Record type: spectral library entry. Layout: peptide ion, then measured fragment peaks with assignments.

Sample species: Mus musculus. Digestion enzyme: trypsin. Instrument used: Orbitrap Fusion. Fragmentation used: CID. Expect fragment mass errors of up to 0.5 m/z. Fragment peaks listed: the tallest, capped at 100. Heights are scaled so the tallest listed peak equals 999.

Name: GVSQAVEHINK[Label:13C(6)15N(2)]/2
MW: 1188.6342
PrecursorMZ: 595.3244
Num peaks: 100
216.12 33 a3
268.30 80
269.24 109 y2
292.97 96
309.26 999
328.25 111
354.22 38 b4-H2O
355.15 78 b4-NH3
356.11 94
357.15 307
372.14 33 b4
373.12 56
382.32 43 y3
383.25 52
413.23 40
426.13 41
440.00 143
441.16 76
443.35 41 b5
447.24 83
457.30 35
465.05 60
473.80 33
475.25 41
480.65 46
491.16 57
499.35 39
500.27 73
502.15 36
505.50 48
506.86 33
511.79 72
514.43 41
517.26 377 y9 2+
519.36 138 y4
520.29 38 y4 13C
524.24 46 b6-H2O
528.84 44
537.03 49
538.11 34
541.49 32
542.46 86 b6
543.45 74
546.05 44
548.78 63
559.95 104
560.73 79
563.10 127
564.81 45
567.27 34
568.51 42
573.26 120
574.61 118
575.53 58
576.70 117
577.60 298
578.30 58
579.07 53
580.01 73
580.92 188
581.90 51
583.17 50
584.76 40
586.27 455 p-H2O 2+
587.04 162
589.02 77
611.27 42
634.74 42
648.32 198 y5
649.55 41
665.12 48
684.33 45
690.10 74
697.55 32
703.07 32
705.36 34
727.70 96
735.66 36
736.73 127
737.49 180
738.30 72
738.91 49
747.47 248 y6
769.65 52
801.43 64 y7-NH3
808.38 89 b8
818.48 208 y7
819.59 78 y7 13C
878.44 180
879.57 256
880.59 97
921.59 205 b9
922.56 38 b9 13C
928.76 38
929.79 39
947.50 38
969.56 33
1033.69 116 y9
1035.74 116 b10
1036.62 110
Assignment confidence: confident